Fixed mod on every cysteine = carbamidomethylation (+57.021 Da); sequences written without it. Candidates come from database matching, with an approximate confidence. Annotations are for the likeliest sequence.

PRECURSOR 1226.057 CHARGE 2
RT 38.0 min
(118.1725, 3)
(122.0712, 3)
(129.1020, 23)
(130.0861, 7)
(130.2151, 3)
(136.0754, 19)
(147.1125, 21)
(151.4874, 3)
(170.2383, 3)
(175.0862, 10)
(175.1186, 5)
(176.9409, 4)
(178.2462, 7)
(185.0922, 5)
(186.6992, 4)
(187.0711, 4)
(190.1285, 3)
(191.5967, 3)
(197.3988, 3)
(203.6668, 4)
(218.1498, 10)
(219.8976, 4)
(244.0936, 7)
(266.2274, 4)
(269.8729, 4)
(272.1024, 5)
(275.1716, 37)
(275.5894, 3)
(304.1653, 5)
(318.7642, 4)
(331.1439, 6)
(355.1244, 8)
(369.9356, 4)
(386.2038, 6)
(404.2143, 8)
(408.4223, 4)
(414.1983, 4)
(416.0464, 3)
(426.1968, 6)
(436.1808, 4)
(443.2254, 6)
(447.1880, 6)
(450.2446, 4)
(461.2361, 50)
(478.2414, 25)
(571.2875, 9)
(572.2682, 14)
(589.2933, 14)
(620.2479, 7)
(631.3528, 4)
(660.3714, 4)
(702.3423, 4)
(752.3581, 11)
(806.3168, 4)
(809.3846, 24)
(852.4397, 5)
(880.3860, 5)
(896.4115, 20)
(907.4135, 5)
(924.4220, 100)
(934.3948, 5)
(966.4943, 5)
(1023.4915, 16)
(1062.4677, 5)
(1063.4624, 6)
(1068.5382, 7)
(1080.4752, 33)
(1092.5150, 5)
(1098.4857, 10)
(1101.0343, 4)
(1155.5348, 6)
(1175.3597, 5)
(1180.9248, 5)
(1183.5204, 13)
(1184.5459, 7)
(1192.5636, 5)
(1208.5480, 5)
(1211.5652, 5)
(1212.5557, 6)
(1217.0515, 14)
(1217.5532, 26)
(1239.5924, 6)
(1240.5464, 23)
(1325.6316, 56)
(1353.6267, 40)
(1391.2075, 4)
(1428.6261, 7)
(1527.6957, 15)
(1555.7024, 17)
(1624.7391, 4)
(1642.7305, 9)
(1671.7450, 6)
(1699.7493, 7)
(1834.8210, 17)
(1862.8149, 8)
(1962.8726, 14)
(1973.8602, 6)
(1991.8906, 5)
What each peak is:
129.10: y(1)-H2O
130.09: y(1)-NH3
136.08: imm. Y
147.11: y(1)
185.09: int(PS)
187.07: int(GE)
218.15: y(2)
244.09: int(GEG)
275.17: y(3)
331.14: int(CGL)
386.20: y(4)-H2O
404.21: y(4)
436.18: int(SGYQ)
443.23: y(5)-H2O
447.19: int(PSFD)
450.24: a(4)
461.24: y(5)
478.24: b(4)
571.29: y(6)-H2O
572.27: y(6)-NH3
589.29: y(6)
752.36: y(7)
896.41: y(9)
924.42: b(8)
1023.49: b(9)
1080.48: y(10)-H2O
1098.49: y(10)
1183.52: b(10)
1211.57: y(11)
1212.56: a(11)
1217.05: precursor-H2O++
1217.55: precursor-NH3++
1240.55: b(11)
1325.63: a(12)
1353.63: b(12)
1428.63: y(13)
1527.70: y(14)
1555.70: b(13)
1642.73: b(14)
1699.75: b(15)
1834.82: a(16)
1862.81: b(16)
1973.86: y(18)
Interpretation: TGYRPSFDVCGLW[+15.9949]SGYQGEGAK 90%
Mods: oxidation on W13 | Formula: C108H155N29O35S | Monoisotopic mass: 2450.0961 Da | Bonds covered: 15 of 21 | Measured neutral mass: 2450.099 Da

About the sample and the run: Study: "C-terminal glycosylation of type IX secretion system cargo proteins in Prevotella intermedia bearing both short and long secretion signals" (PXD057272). The sample was obtained from Prevotella intermedia ATCC 25611 = DSM 20706. Conditions of this sample: strain: ATCC 25611; medium: brain-heart infusion and tryptic soy broth with hemin, vitamin K and cysteine; time: 24 h growth. Proteins were digested with trypsin. Instrument for these spectra: Orbitrap Fusion Lumos.